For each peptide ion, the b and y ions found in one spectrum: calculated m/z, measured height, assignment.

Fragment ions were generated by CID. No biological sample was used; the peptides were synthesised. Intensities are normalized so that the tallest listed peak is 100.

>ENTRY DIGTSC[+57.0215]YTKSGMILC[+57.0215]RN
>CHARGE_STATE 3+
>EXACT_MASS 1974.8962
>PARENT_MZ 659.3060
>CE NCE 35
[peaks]
225.0999[1] y3++
229.1183[5] b2
281.6419[1] y4++
286.1397[1] b3
289.1619[3] y2
338.1840[4] y5++
387.1874[3] b4
403.7042[3] y6++
432.2149[3] y7++
449.1925[28] y3
474.2195[2] b5
513.7317[3] b9++
539.7784[3] y9++
557.2477[5] b10++
562.2766[48] y4
585.7584[8] b11++
590.3022[6] y10++
634.2501[6] b6
651.2787[12] b12++
671.8339[4] y11++
675.3607[16] y5
707.8207[42] b13++
751.8492[9] y12++
764.3627[31] b14++
795.3653[18] y13++
797.3134[11] b7
806.4011[6] y6
844.3781[9] b15++
845.8891[8] y14++
863.4226[4] y7
874.3998[100] y15++
898.3611[3] b8
922.4286[28] b16++
930.9419[2] y16++
950.4547[3] y8
1026.4561[2] b9
1078.5496[1] y9
1113.4882[1] b10
1170.5095[2] b11
1179.5973[1] y10
1301.5500[5] b12
1414.6342[1] b13
1589.7233[1] y13

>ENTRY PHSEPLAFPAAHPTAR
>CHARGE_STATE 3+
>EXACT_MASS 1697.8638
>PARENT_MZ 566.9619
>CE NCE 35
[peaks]
174.1055[1] y3++
175.1190[4] y1
226.1004[3] b4++
235.1190[50] b2
246.1561[1] y2
291.1613[6] y5++
322.1510[3] b3
326.6799[8] y6++
331.1689[2] b6++
347.2037[4] y3
362.1985[3] y7++
366.6874[6] b7++
410.7249[56] y8++
440.2216[6] b8++
444.2565[46] y4
451.1936[18] b4
484.2591[19] y9++
488.7480[20] b9++
519.7776[11] y10++
524.2665[21] b10++
548.2463[30] b5
559.7851[4] b11++
581.3154[22] y5
624.8460[60] y12++
628.3146[22] b12++
652.3525[12] y6
661.3304[5] b6
676.8409[7] b13++
689.3673[12] y13++
727.3647[9] b14++
732.8834[100] y14++
762.8834[5] b15++
801.4128[9] y15++
820.4424[53] y8
879.4359[30] b8
967.5108[8] y9
976.4887[2] b9
1038.5480[2] y10
1047.5258[1] b10
1118.5629[4] b11
1151.6320[1] y11
1248.6848[1] y12

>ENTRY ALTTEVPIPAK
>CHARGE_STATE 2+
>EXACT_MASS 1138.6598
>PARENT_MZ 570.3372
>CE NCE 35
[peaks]
185.1284[8] b2
218.1499[2] y2
263.1734[1] y5++
286.1761[11] b3
315.2027[100] y3
377.2289[1] y7++
387.2238[3] b4
428.2867[4] y4
478.2766[48] y9++
516.2664[34] b5
525.3395[77] y5
534.8186[4] y10++
615.3348[53] b6
624.4079[60] y6
712.3876[4] b7
753.4505[23] y7
825.4716[94] b8
854.4982[31] y8
922.5244[1] b9
955.5459[41] y9
993.5615[11] b10

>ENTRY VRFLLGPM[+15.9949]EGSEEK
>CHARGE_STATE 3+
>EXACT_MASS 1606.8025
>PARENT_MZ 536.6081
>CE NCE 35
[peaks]
203.1026[1] y3++
256.1768[2] b2
275.1294[1] y5++
276.1554[5] y2
315.2103[4] b5++
339.6507[1] y6++
343.7210[4] b6++
392.2474[5] b7++
403.2452[1] b3
405.1980[4] y3
413.1684[2] y7++
461.6948[80] y8++
465.7651[19] b8++
490.2055[100] y9++
492.2300[10] y4
516.3293[32] b4
530.2864[35] b9++
546.7475[12] y10++
549.2515[17] y5
558.7972[3] b10++
602.3132[4] b11++
603.2896[1] y11++
629.4133[52] b5
666.8345[8] b12++
676.8237[9] y12++
678.2941[19] y6
686.4348[44] b6
731.3558[13] b13++
754.8743[26] y13++
783.4875[1] b7
825.3295[6] y7
922.3823[6] y8
930.5229[2] b8
979.4037[8] y9
1092.4878[1] y10
1203.6190[1] b11

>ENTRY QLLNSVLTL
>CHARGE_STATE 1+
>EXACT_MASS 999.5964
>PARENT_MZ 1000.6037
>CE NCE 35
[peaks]
346.2336[2] y3
355.2340[5] b3
445.3021[1] y4
469.2769[13] b4
532.3341[2] y5
556.3090[5] b5
646.3770[13] y6
655.3774[71] b6
759.4611[20] y7
768.4614[63] b7
869.5091[100] b8
872.5452[1] y8